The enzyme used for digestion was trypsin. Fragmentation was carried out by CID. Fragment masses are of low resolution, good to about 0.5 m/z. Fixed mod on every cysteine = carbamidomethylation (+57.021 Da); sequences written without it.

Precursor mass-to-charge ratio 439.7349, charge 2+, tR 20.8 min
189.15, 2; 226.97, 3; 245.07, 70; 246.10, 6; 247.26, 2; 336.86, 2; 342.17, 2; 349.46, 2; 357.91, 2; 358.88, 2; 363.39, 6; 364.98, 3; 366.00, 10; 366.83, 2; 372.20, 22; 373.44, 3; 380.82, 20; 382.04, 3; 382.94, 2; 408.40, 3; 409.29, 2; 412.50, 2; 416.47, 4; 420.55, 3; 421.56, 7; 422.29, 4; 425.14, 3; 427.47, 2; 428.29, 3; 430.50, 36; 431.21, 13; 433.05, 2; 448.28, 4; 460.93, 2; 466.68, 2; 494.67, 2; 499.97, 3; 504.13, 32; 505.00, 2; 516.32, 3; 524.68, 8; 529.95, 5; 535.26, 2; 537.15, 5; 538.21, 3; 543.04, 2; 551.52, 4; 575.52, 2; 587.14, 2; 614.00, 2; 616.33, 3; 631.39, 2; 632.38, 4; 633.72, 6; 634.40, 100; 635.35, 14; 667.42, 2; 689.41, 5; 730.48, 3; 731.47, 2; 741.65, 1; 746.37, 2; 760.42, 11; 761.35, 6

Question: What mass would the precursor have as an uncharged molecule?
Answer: Evaluating 2 × (m/z − 1.00728) gives 877.455 Da.

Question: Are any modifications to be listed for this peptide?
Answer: No, none.

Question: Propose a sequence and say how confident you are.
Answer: KYGVSVPE, secure, 98%

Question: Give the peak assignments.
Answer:
  245.07 y2
  448.28 b4
  535.26 b5
  634.40 b6
  616.33 b6-H2O
  430.50 precursor-H2O²⁺
  635.35 b6 isotope

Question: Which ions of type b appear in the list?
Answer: b4, b5 and b6.